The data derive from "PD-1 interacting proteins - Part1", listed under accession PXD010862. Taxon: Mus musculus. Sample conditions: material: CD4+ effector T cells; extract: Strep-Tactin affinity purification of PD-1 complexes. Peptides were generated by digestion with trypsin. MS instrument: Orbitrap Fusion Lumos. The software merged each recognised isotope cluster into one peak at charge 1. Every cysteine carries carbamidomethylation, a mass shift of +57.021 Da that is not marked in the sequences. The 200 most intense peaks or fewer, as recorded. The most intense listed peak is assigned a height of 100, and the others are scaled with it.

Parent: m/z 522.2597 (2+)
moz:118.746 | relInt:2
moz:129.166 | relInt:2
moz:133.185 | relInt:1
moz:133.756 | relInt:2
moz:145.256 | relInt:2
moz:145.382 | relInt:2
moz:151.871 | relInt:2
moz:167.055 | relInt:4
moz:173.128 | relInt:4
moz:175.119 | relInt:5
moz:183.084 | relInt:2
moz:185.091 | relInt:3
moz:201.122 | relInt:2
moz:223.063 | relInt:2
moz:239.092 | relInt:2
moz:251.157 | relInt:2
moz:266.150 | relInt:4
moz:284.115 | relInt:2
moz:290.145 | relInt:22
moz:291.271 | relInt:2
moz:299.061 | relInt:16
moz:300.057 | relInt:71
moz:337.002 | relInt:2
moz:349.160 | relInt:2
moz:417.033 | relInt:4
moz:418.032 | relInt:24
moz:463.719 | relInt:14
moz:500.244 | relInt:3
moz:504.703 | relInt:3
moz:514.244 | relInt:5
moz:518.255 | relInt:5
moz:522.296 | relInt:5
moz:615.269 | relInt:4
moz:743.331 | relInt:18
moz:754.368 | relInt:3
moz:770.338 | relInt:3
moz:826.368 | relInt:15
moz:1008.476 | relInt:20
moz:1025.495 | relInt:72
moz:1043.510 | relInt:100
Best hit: no peptide assigned